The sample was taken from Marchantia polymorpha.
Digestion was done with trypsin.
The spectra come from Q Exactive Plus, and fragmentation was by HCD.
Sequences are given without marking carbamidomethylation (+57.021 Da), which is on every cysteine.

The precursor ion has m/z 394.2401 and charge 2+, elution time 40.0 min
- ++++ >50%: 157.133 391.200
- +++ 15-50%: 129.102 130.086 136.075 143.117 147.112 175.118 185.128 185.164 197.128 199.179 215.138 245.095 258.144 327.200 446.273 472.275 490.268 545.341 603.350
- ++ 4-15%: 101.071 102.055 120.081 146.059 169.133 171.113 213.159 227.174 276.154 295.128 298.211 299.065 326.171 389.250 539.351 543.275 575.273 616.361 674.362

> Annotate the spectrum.
147.112 = y1 +K, 391.200 = y3 +PM[Oxidation], 490.268 = y4 +V, 603.350 = y5 +L, 185.128 = b2 +AL, 298.211 = b3 +L, 129.102 = y1-H2O, 130.086 = y1-NH3, 327.200 = y3-CH4SO, 539.351 = y5-CH4SO, 157.133 = a2

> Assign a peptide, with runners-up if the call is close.
ALLVPM[Oxidation]K (95%)

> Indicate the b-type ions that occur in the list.
b2 and b3.

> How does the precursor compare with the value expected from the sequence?
Calc. m/z 394.2410, error -2.2 ppm.

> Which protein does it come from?
Glycosyltransferase (AXG93_3042s1000, A0A176VSQ1), residues 10 to 16 (other genes whose proteins hold it: 1).